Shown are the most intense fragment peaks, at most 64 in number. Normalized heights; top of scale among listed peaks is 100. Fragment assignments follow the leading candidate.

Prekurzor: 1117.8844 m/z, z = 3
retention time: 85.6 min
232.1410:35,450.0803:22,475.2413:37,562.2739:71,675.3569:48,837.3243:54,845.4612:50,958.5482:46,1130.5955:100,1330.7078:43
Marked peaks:
y2 +GR 232.1410
y4 +GW 475.2413
y5 +S 562.2739
y6 +I 675.3569
y8 +GL 845.4612
y9 +L 958.5482
y11 +GD 1130.5955
y13 +SL 1330.7078
Top candidate: M[Oxidation]GPTVSPIC[Carbamidomethyl]LPGTSSEYDLSLGDLGLISGWGR
Estimated probability: 85%
Lower-ranked matches: anything else (prob. 15%)
Mods: oxidation on M1 and carbamidomethylation on C9
Elemental formula: C146H231N37O49S2
Calculated monoisotopic mass: 3350.6163 Da
Precursor mass error: +4.5 ppm
Explained intensity: 85%
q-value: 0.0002
Taxon: Equus caballus
Measured neutral mass: 3350.631 Da

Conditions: The sample material stems from Equus caballus. Sample details: material: synovial fluid; extract: ProteoMiner depleted. Digested with trypsin. The mass spectrometer used for acquisition was Q Exactive.